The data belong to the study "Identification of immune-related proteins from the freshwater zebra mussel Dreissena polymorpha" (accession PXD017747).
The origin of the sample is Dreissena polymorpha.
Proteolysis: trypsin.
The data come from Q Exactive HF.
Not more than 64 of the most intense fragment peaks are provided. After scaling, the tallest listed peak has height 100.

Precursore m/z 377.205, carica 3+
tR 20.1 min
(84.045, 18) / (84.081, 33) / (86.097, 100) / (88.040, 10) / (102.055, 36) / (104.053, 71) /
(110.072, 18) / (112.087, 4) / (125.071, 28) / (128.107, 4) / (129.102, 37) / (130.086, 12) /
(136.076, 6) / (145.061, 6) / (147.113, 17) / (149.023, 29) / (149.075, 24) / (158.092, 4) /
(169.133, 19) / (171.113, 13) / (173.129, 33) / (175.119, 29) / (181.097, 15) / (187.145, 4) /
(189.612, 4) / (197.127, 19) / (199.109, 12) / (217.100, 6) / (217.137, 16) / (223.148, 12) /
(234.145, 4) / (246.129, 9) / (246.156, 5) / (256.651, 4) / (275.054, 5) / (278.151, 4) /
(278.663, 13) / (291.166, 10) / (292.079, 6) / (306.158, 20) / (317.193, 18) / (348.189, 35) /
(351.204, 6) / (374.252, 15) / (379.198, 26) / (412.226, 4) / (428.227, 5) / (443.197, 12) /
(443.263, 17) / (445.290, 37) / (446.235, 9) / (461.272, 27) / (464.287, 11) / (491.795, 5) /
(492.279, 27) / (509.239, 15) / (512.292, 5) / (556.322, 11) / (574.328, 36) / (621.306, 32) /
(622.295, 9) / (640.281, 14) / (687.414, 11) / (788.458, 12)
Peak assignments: 147.113 (y1 +K) | 374.252 (y3 +AR) | 445.290 (y4 +A) | 223.148 (y4(2+)) | 574.328 (y5 +E) | 687.414 (y6 +I) | 788.458 (y7 +T) | 443.263 (y8(2+) +P) | 491.795 (y9(2+) +P) | 443.197 (b4) | 129.102 (y1-18) | 130.086 (y1-17) | 556.322 (y5-18) | 278.663 (y5-18(2+)) | 181.097 (b2-64) | 278.151 (b3-64) | 379.198 (b4-64) | 492.279 (b5-64) | 217.100 (a2) | 428.227 (internal EAAR) | 84.045 (immonium E-18) | 84.081 (immonium K-17) | 86.097 (immonium L/I) | 102.055 (immonium E) | 104.053 (immonium M) | 112.087 (immonium R-17)
Peptide call: M[+15.9949]PPTIEAARK
ID confidence: 0.99
Protein match: Uncharacterized protein (DPMN_165469, A0A9D4EVD6)
Residues: 183-192
Residues the ladder does not order: A8-R9